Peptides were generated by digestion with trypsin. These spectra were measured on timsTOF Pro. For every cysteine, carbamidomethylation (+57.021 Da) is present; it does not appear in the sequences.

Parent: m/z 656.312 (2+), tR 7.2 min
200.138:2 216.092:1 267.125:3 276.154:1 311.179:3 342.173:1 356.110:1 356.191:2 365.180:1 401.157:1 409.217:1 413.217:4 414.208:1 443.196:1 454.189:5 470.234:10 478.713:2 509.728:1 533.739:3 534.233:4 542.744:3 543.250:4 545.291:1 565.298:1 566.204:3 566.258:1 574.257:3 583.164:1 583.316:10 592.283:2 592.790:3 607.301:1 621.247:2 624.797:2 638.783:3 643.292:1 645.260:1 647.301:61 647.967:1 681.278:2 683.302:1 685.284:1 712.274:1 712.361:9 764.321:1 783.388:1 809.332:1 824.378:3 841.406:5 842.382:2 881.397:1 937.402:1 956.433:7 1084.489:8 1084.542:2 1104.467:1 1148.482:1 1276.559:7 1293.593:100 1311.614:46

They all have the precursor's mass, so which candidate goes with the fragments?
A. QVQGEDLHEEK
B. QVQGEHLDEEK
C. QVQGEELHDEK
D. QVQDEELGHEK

D

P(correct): 99%
Identified fragments: y2 at 276.15, y3 at 413.22, y4 at 470.23, y5 at 583.32, y6 at 712.36, y7 at 841.41, y8 at 956.43, y8^2+ at 478.71, y9 at 1084.49, y9^2+ at 542.74, y10^2+ at 592.28, b3 at 356.19, b7 at 842.38, y5-H2O at 565.30, y9-H2O^2+ at 533.74, y9-NH3^2+ at 534.23, b4-NH3 at 454.19, b6-NH3 at 712.27, b7-H2O at 824.38, b8-H2O at 881.40, b9-H2O^2+ at 509.73, b10-NH3 at 1148.48, b10-H2O^2+ at 574.26, a2 at 200.14, prec-H2O^2+ at 647.30, prec at 1311.61, y9^2+ 13C at 543.25